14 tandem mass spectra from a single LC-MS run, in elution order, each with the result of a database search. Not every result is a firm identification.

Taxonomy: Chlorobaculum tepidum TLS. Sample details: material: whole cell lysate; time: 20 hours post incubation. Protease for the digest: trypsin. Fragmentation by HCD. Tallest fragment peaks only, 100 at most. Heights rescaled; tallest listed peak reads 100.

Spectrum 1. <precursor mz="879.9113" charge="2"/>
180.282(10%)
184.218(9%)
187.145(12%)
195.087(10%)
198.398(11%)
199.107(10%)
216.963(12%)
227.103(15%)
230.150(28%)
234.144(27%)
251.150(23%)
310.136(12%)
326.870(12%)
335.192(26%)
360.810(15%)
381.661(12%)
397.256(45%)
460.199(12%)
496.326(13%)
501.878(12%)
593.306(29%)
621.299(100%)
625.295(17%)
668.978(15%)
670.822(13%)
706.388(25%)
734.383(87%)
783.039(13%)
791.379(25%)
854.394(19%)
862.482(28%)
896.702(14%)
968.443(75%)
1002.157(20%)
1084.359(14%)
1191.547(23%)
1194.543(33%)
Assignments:
234.144  y2
335.192  y3
791.379  y7
1191.547  y11
625.295  b6
854.394  b8
968.443  b9
1194.543  b11
187.145  a2
Putative peptide: LTESHGTQNPETETKS (good)
Error: +0.7 ppm | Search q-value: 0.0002 | Species: Chlorobaculum tepidum | Residues the ladder does not order: L1-H5, T7-Q8, P10-E11, T12-E13, K15-S16

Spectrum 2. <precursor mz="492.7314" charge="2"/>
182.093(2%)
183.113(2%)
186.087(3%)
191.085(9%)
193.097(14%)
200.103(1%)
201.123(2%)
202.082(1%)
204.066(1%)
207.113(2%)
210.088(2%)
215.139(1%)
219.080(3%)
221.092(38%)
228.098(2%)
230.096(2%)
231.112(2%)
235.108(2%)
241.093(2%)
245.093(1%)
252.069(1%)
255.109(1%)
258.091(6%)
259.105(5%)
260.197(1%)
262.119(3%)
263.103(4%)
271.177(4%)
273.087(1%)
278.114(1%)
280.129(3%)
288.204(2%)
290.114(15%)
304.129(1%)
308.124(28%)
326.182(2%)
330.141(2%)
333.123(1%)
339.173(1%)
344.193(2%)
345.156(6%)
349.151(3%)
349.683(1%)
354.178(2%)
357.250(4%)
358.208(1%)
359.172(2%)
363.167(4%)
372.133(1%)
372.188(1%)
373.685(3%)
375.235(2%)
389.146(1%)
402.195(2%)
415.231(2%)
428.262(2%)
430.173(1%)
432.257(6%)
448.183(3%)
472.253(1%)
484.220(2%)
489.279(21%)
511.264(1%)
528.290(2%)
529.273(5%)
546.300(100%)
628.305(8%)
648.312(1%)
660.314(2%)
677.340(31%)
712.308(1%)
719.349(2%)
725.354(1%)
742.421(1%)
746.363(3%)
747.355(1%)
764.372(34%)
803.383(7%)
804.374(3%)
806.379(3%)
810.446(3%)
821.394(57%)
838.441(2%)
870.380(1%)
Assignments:
288.204  y2
375.235  y3
432.257  y4
489.279  y5
546.300  y6
677.340  y7
339.173  y7++
764.372  y8
821.394  y9
221.092  b2
308.124  b3
271.177  y2-NH3
358.208  y3-NH3
415.231  y4-NH3
472.253  y5-NH3
528.290  y6-H2O
529.273  y6-NH3
660.314  y7-NH3
746.363  y8-H2O
373.685  y8-H2O++
803.383  y9-H2O
804.374  y9-NH3
402.195  y9-H2O++
290.114  b3-H2O
193.097  a2
280.129  a3
484.220  precursor-NH3++
183.113  int SL-H2O
191.085  int SM-CO
201.123  int SL
202.082  int GGS
219.080  int SM
259.105  int GGGS
333.123  int GSMG
Putative peptide: YGSMGGGSLR (firm)
Error: -1.2 ppm | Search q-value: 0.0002 | Species: Chlorobaculum tepidum | Residues the ladder does not order: L9-R10

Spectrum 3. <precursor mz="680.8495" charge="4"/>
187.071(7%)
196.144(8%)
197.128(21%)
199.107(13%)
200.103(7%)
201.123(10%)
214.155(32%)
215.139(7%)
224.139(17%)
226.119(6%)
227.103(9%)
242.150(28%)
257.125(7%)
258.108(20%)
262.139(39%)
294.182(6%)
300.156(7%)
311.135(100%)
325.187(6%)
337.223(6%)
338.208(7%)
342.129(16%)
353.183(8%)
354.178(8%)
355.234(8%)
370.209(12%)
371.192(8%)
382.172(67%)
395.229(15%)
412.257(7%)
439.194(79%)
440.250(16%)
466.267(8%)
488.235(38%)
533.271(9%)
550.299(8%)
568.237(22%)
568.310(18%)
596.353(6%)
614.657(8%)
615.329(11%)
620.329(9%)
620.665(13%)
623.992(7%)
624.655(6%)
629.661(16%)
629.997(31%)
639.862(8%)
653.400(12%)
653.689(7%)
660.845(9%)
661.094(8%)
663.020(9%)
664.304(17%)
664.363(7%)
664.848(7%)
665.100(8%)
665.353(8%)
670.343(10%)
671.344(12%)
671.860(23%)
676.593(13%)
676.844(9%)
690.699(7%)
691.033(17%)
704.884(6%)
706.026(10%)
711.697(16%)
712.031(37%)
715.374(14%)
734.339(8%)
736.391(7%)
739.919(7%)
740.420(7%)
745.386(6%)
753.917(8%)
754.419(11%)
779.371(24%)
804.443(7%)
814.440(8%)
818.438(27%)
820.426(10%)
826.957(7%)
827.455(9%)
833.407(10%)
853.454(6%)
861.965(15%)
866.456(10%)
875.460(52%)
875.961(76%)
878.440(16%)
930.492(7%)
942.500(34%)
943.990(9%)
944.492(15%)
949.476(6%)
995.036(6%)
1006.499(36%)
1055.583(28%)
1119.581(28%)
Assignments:
262.139  y2
488.235  y4
734.339  y6
833.407  y7
753.917  b13++
818.438  b14++
875.460  b15++
943.990  b16++
629.661  b16+++
711.697  b18+++
670.343  y6-CH4SO
866.456  b15-H2O++
629.997  b16+++ M+1
671.344  y6-CH4SO M+1
712.031  b18+++ M+1
754.419  b13++ M+1
875.961  b15++ M+1
944.492  b16++ M+1
Putative peptide: RPVELPERETVTVENHVM[Oxidation]VPEDK at M+1 (fair)

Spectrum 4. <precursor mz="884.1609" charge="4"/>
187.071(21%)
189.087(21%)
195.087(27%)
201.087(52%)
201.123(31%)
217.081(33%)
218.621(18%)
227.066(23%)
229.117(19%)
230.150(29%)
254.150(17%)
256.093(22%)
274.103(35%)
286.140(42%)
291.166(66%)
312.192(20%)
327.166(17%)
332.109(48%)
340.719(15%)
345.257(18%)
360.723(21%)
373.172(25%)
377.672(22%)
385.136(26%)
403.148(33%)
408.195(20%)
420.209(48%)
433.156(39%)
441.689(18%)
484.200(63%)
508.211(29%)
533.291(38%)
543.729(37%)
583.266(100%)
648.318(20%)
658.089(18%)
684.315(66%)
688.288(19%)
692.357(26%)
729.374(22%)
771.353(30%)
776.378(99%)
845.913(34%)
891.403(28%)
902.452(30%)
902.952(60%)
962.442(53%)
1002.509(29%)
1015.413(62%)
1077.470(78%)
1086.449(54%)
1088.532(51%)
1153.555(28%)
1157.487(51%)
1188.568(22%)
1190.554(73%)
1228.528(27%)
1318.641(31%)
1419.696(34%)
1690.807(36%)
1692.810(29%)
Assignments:
291.166  y3
420.209  y4
533.291  y5
648.318  y6
776.378  y8
891.403  y9
962.442  y10
1077.470  y11
1190.554  y12
1318.641  y13
1419.696  y14
1690.807  y17
845.913  y17++
902.452  y18++
1002.509  y20++
1088.532  y22++
1188.568  y24++
195.087  b2
484.200  b5
583.266  b6
684.315  b7
771.353  b8
1015.413  b10
508.211  b10++
1086.449  b11
543.729  b11++
1157.487  b12
1228.528  b13
441.689  b9-H2O++
187.071  int DA
189.087  int TS
201.087  int AE
201.123  int VT
217.081  int SE
229.117  int LD
230.150  int TK
256.093  int GDT-H2O
274.103  int GDT
286.140  int IGD
332.109  int SED
373.172  int GDTV
403.148  int SEDA
433.156  int TSED
902.952  y18++ M+1
Putative peptide: GHGTMVTSEDAAAEGDTVIGDVTKLDADGADIEGSK at M+1 (firm)
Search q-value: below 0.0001 | Species: Chlorobaculum tepidum | Residues the ladder does not order: G1-H2, G3-M5, E9-D10, G15-D16, T17-V18, G20-V22, G29-A30, G34-K36

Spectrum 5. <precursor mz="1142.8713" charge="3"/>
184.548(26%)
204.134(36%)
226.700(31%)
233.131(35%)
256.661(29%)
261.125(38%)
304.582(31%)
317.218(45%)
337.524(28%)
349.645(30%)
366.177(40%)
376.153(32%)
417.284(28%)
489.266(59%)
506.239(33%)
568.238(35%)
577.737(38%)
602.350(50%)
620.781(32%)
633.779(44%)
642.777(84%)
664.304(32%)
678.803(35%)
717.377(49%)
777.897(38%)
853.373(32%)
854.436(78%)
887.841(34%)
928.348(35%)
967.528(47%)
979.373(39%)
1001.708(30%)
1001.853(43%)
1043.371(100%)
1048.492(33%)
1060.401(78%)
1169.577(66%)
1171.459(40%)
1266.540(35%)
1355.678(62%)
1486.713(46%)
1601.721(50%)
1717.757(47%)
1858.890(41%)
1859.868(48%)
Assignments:
204.134  y2
317.218  y3
489.266  y5
602.350  y6
717.377  y7
854.436  y8
967.528  y9
1169.577  y11
1355.678  y13
1486.713  y14
261.125  b2
376.153  b3
928.348  b8
1043.371  b9
1171.459  b10
642.777  b11++
506.239  b5-CH4SO
979.373  b9-CH4SO
1266.540  b11-H2O
633.779  b11-H2O++
233.131  a2
366.177  int IDH
Putative peptide: M[Oxidation]IDHGENDDKIIAVAADDMSVSDIHDIGDLGK at M+1 (firm)
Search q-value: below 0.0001 | Species: Chlorobaculum tepidum | Residues the ladder does not order: M1-I2, H4-D8, I12-D18, S20-V21, S22-D23, G28-D29, G31-K32

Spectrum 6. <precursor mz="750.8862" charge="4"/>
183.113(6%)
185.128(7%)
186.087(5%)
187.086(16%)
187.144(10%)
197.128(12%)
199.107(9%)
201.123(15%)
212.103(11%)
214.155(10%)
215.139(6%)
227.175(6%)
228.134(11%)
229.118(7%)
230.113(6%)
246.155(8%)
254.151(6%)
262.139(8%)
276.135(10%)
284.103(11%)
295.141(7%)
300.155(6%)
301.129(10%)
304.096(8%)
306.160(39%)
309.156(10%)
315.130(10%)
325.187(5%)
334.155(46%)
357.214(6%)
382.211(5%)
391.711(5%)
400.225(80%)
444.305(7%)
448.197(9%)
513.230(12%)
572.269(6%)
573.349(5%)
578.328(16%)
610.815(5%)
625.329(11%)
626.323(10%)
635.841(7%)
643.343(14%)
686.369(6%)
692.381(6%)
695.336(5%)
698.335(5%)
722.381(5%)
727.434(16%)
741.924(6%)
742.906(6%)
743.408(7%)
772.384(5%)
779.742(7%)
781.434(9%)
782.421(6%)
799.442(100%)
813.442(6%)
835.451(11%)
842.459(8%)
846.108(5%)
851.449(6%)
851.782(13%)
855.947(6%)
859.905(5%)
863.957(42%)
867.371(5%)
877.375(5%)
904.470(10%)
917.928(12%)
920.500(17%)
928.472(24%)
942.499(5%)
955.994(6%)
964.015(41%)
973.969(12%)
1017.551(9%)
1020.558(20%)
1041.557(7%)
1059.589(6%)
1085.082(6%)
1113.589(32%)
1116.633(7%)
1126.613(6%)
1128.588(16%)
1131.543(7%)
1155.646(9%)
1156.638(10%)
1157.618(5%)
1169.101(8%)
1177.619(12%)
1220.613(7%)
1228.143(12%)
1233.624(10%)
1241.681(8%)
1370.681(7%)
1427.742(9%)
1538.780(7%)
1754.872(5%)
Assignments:
444.305  y3
573.349  y4
799.442  y6
400.225  y6++
1155.646  y9
578.328  y9++
635.841  y10++
692.381  y11++
742.906  y12++
835.451  y14++
863.957  y15++
920.500  y16++
964.015  y17++
1020.558  y18++
1085.082  y19++
1113.589  y20++
1177.619  y21++
1228.143  y22++
851.449  y23+++
334.155  b2
448.197  b3
781.434  y6-H2O
782.421  y6-NH3
391.711  y6-NH3++
1169.101  y21-NH3++
306.160  a2
183.113  int IS-H2O
186.087  int QG
187.144  int TI-CO
197.128  int TI-H2O
199.107  int PT
201.123  int IS
212.103  int NP
215.139  int TI
228.134  int IGG
229.118  int ID
230.113  int TQ
300.155  int GEI
301.129  int WN
315.130  int QGE
357.214  int IDK
513.230  int PTQGE
625.329  int PEELR
743.408  y12++ M+1
851.782  y23+++ M+1
Putative peptide: FWNPTQGEISIGGQTIDKLDPEELRR at M+1 (firm)
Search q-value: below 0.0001 | Species: Chlorobaculum tepidum | Residues the ladder does not order: F1-W2, G13-Q14, K18-D20, P21-E22, L24-R26

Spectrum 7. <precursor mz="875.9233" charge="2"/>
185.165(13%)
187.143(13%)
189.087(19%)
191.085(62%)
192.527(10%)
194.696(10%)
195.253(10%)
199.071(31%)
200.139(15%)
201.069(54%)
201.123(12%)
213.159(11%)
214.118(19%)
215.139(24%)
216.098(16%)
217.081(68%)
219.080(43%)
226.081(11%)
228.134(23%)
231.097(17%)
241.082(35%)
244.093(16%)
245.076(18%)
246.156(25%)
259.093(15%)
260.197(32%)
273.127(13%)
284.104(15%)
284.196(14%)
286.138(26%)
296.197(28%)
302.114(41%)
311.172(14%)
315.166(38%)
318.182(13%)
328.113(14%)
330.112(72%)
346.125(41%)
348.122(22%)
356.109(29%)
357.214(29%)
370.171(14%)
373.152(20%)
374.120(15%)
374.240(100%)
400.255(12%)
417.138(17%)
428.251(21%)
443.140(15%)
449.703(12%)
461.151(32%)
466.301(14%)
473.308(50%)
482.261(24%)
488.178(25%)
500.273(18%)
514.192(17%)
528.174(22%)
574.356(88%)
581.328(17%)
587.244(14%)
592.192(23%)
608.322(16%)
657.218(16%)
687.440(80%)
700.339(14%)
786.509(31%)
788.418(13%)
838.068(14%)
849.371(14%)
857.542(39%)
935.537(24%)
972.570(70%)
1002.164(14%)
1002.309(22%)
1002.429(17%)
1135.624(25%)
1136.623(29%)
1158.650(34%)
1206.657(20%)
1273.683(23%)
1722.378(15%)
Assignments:
260.197  y2
374.240  y3
473.308  y4
574.356  y5
687.440  y6
786.509  y7
857.542  y8
972.570  y9
1158.650  y10
1273.683  y11
219.080  b2
348.122  b3
592.192  b5
357.214  y3-NH3
201.069  b2-H2O
330.112  b3-H2O
191.085  a2
284.196  int AVL
286.138  int DAV
315.166  int TVN
328.113  int SEE-H2O
346.125  int SEE
356.109  int EED-H2O
373.152  int WDA
374.120  int EED
417.138  int DWD
428.251  int LTVN
461.151  int SEED
488.178  int DWDA
Putative peptide: MSEEDWDAVLTVNLK at M+1 (firm)
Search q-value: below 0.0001 | Species: Chlorobaculum tepidum | Residues the ladder does not order: M1-S2, L14-K15

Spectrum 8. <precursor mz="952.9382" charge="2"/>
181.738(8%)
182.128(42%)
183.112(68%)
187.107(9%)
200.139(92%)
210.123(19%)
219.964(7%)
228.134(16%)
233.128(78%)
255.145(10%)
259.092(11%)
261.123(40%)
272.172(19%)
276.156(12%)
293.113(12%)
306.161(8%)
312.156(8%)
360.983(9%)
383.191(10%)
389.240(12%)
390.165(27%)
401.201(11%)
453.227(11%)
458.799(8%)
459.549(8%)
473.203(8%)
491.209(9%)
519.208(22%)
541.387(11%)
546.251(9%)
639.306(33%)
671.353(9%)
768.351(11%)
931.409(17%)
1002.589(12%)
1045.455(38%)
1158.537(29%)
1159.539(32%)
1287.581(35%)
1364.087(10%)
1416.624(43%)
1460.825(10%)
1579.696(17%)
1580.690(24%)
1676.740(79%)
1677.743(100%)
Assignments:
306.161  y2
453.227  y3
639.306  y4
768.351  y5
931.409  y6
1045.455  y7
1158.537  y8
1287.581  y9
1416.624  y10
1579.696  y11
1676.740  y12
228.134  b2
210.123  b2-H2O
200.139  a2
233.128  int PY-CO
259.092  int EE
261.123  int PY
293.113  int YE
390.165  int PYE
519.208  int PYEE
1159.539  y8 M+1
1580.690  y11 M+1
1677.743  y12 M+1
Putative peptide: QVPYEELNYEWFMR at M+1 (firm)
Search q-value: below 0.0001 | Species: Chlorobaculum tepidum | Residues the ladder does not order: Q1-V2, M13-R14

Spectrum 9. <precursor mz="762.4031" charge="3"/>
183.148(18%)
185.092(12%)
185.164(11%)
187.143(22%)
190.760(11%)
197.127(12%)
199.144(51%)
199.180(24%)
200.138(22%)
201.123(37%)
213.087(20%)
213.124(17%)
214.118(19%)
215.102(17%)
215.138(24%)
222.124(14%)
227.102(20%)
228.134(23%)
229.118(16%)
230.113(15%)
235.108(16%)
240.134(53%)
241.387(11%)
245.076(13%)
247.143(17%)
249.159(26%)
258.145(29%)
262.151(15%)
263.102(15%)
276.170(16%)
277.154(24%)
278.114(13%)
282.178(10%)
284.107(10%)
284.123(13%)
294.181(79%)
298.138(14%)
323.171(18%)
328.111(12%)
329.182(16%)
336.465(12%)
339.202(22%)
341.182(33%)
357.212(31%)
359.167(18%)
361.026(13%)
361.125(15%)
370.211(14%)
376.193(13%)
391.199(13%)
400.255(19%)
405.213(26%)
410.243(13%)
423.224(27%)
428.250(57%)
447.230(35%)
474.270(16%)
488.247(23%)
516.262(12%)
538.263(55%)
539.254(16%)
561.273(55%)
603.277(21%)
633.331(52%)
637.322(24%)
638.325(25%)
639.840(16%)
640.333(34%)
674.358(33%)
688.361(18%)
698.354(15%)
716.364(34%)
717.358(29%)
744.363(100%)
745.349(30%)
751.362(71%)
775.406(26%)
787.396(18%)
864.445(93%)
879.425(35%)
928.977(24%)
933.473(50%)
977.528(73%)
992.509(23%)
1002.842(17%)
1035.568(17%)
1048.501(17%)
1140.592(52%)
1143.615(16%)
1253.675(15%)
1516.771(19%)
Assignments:
294.181  y2
423.224  y3
637.322  y5
751.362  y6
864.445  y7
977.528  y8
1140.592  y9
1253.675  y10
258.145  b2
357.212  b3
428.250  b4
640.333  b6
276.170  y2-H2O
277.154  y2-NH3
405.213  y3-H2O
240.134  b2-H2O
339.202  b3-H2O
410.243  b4-H2O
400.255  a4
284.123  int APD
341.182  int PDK
391.199  int DKF
488.247  int PDKF
603.277  int PDKFD
716.364  int PDKFDL
638.325  y5 M+1
Putative peptide: KEVAPDKFDLYLLNVDEFK at M+2 (firm)
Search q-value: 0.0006 | Species: Chlorobaculum tepidum | Residues the ladder does not order: K1-E2, P5-D6, K7-D9, V15-D16, F18-K19

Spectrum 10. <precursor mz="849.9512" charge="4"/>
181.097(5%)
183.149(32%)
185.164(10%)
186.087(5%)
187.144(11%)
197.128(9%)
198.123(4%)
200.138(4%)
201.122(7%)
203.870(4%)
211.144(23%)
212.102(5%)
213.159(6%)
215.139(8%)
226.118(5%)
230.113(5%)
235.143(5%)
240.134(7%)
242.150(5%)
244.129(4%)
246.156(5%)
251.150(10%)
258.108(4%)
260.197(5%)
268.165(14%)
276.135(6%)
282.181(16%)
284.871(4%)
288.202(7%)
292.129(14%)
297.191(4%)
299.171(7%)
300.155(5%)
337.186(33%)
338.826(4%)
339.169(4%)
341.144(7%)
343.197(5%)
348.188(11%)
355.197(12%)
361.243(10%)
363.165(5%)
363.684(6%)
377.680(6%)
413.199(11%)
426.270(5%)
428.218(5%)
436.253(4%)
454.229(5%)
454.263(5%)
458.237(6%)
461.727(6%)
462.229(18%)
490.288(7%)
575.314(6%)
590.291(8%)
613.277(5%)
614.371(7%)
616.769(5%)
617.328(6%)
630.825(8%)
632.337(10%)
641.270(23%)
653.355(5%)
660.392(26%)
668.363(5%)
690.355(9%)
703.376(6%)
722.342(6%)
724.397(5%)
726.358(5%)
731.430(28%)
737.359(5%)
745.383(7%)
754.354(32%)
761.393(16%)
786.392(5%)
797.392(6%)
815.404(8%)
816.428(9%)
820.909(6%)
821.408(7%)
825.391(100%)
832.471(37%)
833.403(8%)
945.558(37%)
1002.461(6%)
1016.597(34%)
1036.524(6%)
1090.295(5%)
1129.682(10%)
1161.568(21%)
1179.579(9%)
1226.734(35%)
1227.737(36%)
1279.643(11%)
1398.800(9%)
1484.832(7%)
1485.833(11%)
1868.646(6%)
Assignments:
260.197  y2
361.243  y3
490.288  y4
660.392  y6
731.430  y7
832.471  y8
945.558  y9
1016.597  y10
1129.682  y11
1226.734  y12
1484.832  y15
251.150  b2
641.270  b5
754.354  b6
377.680  b6++
825.391  b7
413.199  b7++
461.727  b8++
1179.579  b11
590.291  b11++
820.909  b15++
690.355  b6-CH4SO
761.393  b7-CH4SO
1161.568  b11-H2O
630.825  b12-H2O++
613.277  a5
726.358  a6
797.392  a7
183.149  int PL-CO
187.144  int TL-CO
197.128  int TL-H2O
201.122  int LS
211.144  int PL
212.102  int NP
215.139  int TL
226.118  int GSV-H2O
230.113  int AGT
242.150  int AGL
244.129  int GSV
268.165  int PLG
282.181  int IAP
292.129  int YQ
299.171  int NIA
300.155  int GLE
343.197  int AGTL
355.197  int PLGS
363.165  int YQA
454.263  int PLGSV
617.328  int PLGSVY
462.229  b8++ M+1
821.408  b15++ M+1
1227.737  y12 M+1
1485.833  y15 M+1
Putative peptide: HIM[Oxidation]ENIAPLGSVYQAGTLSGNPLALTAGLETLK at M+1 (good); alternatively HIM[Oxidation]ENIAPLGSVYQAGTLSGN[Deamidated]PLALTAGLETLK (speculative)
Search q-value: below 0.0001 | Species: Chlorobaculum tepidum | Residues the ladder does not order: H1-I2, M3-N5, L9-S11, V12-A15, G16-L18, S19-N21, G28-L29, L32-K33

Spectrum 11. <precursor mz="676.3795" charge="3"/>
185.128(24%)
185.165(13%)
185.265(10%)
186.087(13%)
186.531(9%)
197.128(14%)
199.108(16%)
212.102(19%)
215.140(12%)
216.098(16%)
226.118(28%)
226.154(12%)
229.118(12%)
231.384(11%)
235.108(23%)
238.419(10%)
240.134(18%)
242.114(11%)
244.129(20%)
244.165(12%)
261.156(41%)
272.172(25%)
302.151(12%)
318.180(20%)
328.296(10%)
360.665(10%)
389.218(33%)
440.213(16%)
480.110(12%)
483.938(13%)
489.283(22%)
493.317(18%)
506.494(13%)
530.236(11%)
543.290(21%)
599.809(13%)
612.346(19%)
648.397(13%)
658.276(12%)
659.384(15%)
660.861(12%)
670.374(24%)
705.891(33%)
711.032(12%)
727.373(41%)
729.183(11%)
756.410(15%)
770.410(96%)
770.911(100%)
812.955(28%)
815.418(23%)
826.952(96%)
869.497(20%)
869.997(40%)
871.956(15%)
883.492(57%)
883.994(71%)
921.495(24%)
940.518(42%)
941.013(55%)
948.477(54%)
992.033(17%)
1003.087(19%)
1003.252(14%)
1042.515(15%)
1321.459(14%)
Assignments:
261.156  y2
244.165  y4++
612.346  b6
727.373  b7
1042.515  b10
599.809  b11++
705.891  b13++
770.410  b14++
826.952  b15++
883.492  b16++
940.518  b17++
244.129  y2-NH3
670.374  precursor-NH3+++
770.911  b14++ M+1
883.994  b16++ M+1
941.013  b17++ M+1
Putative peptide: GREIVGDSIDRVLELLNK at M+1 (firm)
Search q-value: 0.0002 | Species: Chlorobaculum tepidum | Residues the ladder does not order: G1-G6, S8-D10, V12-L13

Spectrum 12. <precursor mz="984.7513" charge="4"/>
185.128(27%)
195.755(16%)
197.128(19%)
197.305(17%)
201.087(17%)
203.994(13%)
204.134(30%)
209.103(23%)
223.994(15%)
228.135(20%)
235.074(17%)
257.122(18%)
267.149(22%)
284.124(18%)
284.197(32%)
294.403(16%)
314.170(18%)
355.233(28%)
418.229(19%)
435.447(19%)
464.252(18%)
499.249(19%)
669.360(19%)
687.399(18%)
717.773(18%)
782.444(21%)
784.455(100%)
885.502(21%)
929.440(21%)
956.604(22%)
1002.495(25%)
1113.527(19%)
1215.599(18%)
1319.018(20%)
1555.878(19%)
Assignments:
204.134  y2
418.229  y4
687.399  y7
784.455  y8
885.502  y9
284.197  b3
355.233  b4
669.360  b7
782.444  b8
314.170  int IEA
Putative peptide: AVIAAENIEAEVQKVEDMQQIVSYGVM[Oxidation]STPGLVVDGK at M+2 (tentative); alternatively AVIAAENIEAEVQKVEDM[Oxidation]QQIVSYGVMSTPGLVVDGK at M+2 (tentative)
Species: Chlorobaculum tepidum

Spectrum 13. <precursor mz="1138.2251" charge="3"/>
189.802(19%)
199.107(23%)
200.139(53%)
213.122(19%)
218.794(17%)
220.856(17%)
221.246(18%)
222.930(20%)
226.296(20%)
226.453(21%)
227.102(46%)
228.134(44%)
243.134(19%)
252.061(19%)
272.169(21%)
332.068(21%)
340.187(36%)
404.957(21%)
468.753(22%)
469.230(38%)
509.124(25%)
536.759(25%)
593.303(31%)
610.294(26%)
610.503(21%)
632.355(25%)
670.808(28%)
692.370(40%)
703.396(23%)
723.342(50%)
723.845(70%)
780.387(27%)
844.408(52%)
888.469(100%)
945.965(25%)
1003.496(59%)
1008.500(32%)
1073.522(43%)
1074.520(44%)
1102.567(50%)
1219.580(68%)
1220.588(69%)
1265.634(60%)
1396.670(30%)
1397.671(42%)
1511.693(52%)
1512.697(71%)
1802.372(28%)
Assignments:
632.355  y5
703.396  y6
888.469  y8
1003.496  y9
1102.567  y10
1265.634  y11
1396.670  y12
1511.693  y13
228.134  b2
593.303  b5
692.370  b6
536.759  b9++
1219.580  b10
610.294  b10++
723.342  b12++
844.408  b14++
1073.522  b18++
200.139  a2
199.107  int PE-CO
227.102  int PE
243.134  int EI
340.187  int PEI
469.230  int PEIE
723.845  b12++ M+1
1220.588  b10 M+1
1397.671  y12 M+1
1512.697  y13 M+1
Putative peptide: NIVHEVHQDFPEIELVDMYVDNAAMQVVR at M+2 (firm)
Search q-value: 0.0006 | Species: Chlorobaculum tepidum | Residues the ladder does not order: N1-I2, V3-E5, H7-D9, P11-E12, I13-E14, L15-V16, N22-A23, M25-R29

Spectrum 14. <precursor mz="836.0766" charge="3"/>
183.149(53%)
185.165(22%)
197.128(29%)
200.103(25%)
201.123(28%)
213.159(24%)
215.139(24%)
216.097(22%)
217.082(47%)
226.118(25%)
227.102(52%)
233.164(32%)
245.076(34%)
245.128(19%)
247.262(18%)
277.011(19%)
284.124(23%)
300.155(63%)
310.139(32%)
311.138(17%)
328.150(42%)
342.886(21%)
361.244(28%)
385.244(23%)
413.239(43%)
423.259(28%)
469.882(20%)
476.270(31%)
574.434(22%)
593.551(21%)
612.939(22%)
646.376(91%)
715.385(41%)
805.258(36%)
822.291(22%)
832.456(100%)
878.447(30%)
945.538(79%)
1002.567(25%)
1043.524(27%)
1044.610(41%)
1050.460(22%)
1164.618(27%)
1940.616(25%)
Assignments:
361.244  y3
476.270  y4
646.376  y6
832.456  y7
945.538  y8
1044.610  y9
245.076  b2
822.291  b7
805.258  b7-NH3
217.082  a2
310.139  int PET-H2O
328.150  int PET
Putative peptide: DENNGEYPETIAQVLWGLDTIK at M+1 (good)
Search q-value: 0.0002 | Species: Chlorobaculum tepidum | Residues the ladder does not order: D1-E2, N3-Y7, P8-Q13, G17-L18, T20-K22